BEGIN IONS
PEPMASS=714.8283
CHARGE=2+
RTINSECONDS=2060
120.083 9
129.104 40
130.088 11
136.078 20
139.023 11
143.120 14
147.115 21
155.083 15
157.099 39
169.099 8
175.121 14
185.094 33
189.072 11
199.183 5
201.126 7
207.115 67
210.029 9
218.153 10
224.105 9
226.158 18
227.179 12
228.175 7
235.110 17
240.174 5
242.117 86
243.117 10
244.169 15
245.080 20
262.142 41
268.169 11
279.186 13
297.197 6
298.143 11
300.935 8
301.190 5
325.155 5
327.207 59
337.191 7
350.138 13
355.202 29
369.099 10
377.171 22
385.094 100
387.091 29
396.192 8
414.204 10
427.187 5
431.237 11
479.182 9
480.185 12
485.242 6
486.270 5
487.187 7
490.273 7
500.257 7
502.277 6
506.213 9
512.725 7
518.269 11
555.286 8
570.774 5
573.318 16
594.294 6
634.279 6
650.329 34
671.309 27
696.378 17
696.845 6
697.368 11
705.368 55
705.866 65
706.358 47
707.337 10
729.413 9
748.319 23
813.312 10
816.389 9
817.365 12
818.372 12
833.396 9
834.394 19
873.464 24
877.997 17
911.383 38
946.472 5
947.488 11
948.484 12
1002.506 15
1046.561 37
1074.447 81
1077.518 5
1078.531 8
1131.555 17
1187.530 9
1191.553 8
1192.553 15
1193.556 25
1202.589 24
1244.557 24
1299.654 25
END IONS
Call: SPGIYYNQEN(+0.98)DK - 99%
Calculated mass: 1427.6205 Da; Precursor error: +15.1 ppm; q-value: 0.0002; Neutral mass: 1427.642 Da
Assigned peaks: y1-H2O 129.104; y1-NH3 130.088; immonium Y 136.078; y1 147.115; a2 157.099; b2 185.094; b3-H2O 224.105; b3 242.117; y2 262.142; internal-PGI 268.169; a4 327.207; b4-H2O 337.191; b4 355.202; y3 377.171; internal-NQEN(+0.98) 487.187; a5 490.273; b5-H2O 500.257; y4 506.213; b5 518.269; y5 634.279; y11 2+ 671.309; y6 748.319; y7 911.383; y8 1074.447; y9 1187.530; y10 1244.557

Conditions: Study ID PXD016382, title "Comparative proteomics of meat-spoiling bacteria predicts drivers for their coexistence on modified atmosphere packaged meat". Experimental condition: material: bacterial cells; medium: meat simulation medium; time: exponential growth phase. Protease used: trypsin. Acquisition details: instrument Q Exactive HF-X, fragmentation HCD.